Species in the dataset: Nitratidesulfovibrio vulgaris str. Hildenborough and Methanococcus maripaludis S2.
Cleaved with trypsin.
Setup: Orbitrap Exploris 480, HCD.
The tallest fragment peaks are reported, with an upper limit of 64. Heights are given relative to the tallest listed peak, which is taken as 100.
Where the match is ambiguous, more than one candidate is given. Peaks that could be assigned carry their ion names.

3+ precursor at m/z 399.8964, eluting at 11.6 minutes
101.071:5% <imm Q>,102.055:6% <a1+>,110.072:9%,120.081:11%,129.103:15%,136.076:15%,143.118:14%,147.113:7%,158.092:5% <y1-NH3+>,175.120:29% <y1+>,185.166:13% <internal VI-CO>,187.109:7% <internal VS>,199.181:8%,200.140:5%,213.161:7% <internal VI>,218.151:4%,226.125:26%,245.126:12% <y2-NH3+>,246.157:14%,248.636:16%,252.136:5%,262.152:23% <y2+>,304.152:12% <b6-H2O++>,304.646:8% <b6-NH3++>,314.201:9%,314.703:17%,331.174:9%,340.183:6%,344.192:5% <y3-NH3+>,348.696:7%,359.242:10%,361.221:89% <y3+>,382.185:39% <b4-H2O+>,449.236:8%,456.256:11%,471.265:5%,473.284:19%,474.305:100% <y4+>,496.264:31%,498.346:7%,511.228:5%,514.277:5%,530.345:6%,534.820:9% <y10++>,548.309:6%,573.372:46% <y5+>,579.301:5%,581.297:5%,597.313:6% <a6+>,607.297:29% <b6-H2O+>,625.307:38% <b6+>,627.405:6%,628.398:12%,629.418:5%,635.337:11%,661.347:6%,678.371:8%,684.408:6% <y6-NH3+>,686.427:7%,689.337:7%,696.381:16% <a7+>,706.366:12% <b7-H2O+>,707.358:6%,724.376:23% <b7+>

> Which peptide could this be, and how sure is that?
EGRGPQVIVSR
Reliability: 99%

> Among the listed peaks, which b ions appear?
b6 and b7.

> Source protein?
Transcription termination/antitermination protein NusA (nusA, Q72EQ9, Nitratidesulfovibrio vulgaris), residues 192 to 202.

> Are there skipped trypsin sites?
Cleavage was missed after R3, for a total of 1.